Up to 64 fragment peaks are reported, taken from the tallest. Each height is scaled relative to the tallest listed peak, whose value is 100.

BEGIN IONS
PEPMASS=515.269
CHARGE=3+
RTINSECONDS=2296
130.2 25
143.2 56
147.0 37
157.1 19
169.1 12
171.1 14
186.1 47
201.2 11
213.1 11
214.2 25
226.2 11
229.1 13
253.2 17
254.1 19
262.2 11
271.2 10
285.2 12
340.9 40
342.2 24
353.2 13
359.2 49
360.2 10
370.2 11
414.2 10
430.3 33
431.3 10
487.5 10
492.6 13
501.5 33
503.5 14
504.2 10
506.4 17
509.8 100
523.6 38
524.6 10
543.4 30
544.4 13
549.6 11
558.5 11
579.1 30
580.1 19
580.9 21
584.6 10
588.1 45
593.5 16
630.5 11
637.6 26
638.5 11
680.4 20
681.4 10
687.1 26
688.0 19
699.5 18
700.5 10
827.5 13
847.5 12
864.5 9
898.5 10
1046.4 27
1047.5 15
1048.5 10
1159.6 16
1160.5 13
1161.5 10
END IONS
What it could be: {"[+27.9949]-KNVEFAFHLAPDK": "90%"}
Calculated mass: 1542.7831 Da; Backbone bonds with an ion: 12 of 12; Species: Ruminiclostridium cellulolyticum; Observed mass: 1542.785 Da; Order not shown by the fragments: none
Annotated peaks: 147.0 (y1), 157.1 (b1), 253.2 (b2-H2O), 254.1 (b2-NH3), 262.2 (y2), 271.2 (b2), 340.9 (y6²⁺), 342.2 (a3 or y3-NH3), 353.2 (b3-NH3), 359.2 (y3), 360.2 (y3 13C), 370.2 (b3), 414.2 (y7²⁺), 430.3 (y4), 431.3 (y4 13C), 501.5 (b8²⁺), 523.6 (y9²⁺), 543.4 (y5), 544.4 (y5 13C), 584.6 (b10-H2O²⁺), 588.1 (y10²⁺), 593.5 (b10²⁺), 637.6 (y11²⁺), 680.4 (y6), 681.4 (y6 13C), 699.5 (b12²⁺), 827.5 (y7), 864.5 (b7), 898.5 (y8)

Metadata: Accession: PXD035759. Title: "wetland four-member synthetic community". Conditions of this sample: organism: Ruminiclostridium cellulolyticum + Desulfovibrio vulgaris + Methanospirillum hungatei + Methanosaeta concilii; strain: H10 + Hildenborough + JF-1 + GP6; material: cells (quad-culture cell pellet); medium: modified VM medium with 10 g/L cellulose. The proteins underwent trypsin digestion. Data were collected with HCD fragmentation on LTQ Orbitrap Elite. MS2 resolution: low (0.5 m/z tolerance).